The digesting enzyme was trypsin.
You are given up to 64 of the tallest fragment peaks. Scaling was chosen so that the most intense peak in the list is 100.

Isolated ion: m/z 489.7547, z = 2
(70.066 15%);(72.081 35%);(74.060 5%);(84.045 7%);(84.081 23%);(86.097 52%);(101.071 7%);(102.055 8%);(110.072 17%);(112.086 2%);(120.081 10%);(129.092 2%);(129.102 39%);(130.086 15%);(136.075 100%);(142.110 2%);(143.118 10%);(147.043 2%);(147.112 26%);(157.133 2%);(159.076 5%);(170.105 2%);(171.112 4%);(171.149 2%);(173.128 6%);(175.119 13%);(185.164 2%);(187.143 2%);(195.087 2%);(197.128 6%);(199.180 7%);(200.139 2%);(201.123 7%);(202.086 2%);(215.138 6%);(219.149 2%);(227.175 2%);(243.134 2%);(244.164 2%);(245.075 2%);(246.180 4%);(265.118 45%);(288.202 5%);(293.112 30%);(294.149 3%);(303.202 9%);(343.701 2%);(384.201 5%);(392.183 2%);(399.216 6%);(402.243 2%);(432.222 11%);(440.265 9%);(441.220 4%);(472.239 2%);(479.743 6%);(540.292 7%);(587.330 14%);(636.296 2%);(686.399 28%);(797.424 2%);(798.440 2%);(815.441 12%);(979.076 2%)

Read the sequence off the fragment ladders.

Precursor m/z 489.7547 at 2+ works out to 977.495 Da neutral mass.

From the C-terminus, the y series, with water plus one proton (19.018) as its origin:
y1 147.112: +128.094 = K
y2 246.180: +99.068 = V
y3 303.202: +57.022 = G
y4 440.265: +137.063 = H
y5 587.330: +147.065 = F
y6 686.399: +99.069 = V
y7 815.441: +129.042 = E
Gap from the last y ion to MH+: 163.06 = Y

b series, read from the N-terminus, beginning at a proton (1.007):
b2 293.112: +292.105 = a gap that could be E + Y
b3 392.183: +99.071 = V

Assigned peptide YEVFHGVK, theoretical mass 977.497 Da.

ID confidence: almost certain
Fragment ions: immonium Y at 136.075, a2 at 265.118, y1-18 at 129.102, immonium V at 72.081, b2 at 293.112, y6 at 686.399, y1 at 147.112, immonium K-17 at 84.081, immonium H at 110.072, y1-17 at 130.086, y5 at 587.330, y7 at 815.441, immonium F at 120.081, y4 at 440.265, y3 at 303.202, immonium E at 102.055, immonium E-18 at 84.045, y7-18^2 at 399.216, internal-VFH at 384.201, y2 at 246.180, b3 at 392.183, y6^2 at 343.701, internal-HG at 195.087, y7-18 at 797.424